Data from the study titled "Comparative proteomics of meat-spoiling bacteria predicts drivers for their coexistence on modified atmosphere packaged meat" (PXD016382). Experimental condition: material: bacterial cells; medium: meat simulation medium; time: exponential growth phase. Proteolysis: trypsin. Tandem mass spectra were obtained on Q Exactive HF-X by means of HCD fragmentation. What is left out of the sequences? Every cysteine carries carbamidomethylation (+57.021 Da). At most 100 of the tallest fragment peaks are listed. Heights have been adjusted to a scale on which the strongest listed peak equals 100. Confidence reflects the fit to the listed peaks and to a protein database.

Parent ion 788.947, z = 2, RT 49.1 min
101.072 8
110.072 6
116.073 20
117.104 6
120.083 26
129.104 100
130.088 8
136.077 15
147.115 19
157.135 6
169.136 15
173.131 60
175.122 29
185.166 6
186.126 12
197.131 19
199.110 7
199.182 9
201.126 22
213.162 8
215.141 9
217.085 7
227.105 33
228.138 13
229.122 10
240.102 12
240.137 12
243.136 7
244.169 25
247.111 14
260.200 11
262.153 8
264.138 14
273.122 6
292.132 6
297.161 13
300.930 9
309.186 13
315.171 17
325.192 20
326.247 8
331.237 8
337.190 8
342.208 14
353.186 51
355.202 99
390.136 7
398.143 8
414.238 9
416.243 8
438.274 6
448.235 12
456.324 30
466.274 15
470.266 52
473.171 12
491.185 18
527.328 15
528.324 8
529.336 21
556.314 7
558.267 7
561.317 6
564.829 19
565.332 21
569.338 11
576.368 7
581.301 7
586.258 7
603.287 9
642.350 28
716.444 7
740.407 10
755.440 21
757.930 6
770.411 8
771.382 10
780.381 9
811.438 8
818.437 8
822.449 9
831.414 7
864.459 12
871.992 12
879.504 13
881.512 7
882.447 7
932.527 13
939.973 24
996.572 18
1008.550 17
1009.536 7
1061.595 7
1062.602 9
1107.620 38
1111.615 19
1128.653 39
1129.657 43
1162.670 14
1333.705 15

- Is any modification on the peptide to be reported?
  Affirmative: cyclisation to pyroglutamate on the N-terminus.

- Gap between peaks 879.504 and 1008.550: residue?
  The spacing comes out at 129.046. That corresponds to glutamate (E), residue mass 129.043.

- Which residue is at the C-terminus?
  Proline, written P.

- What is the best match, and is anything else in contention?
  (-17.03)-QQIIDGKIEVPEKP (0.99)

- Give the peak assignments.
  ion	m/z
Imm-Q	101.072
y1	116.073
b2	240.102
y2	244.169
a3	325.192
IID internal	342.208
b3	353.186
y3-18	355.202
a4	438.274
b4	466.274
y4	470.266
y10^2+	556.314
y5	569.338
b5	581.301
b8	879.504
b9	1008.550
b10	1107.620
y10	1111.615
b12	1333.705
Probably mixed in: VTNVTGGYSQIPVLK, charge 2, m/z 788.45; its peaks: y1 147.115, b2 201.126, y2 260.200, b3 315.171, b4 414.238, y4 456.324, y11 1162.670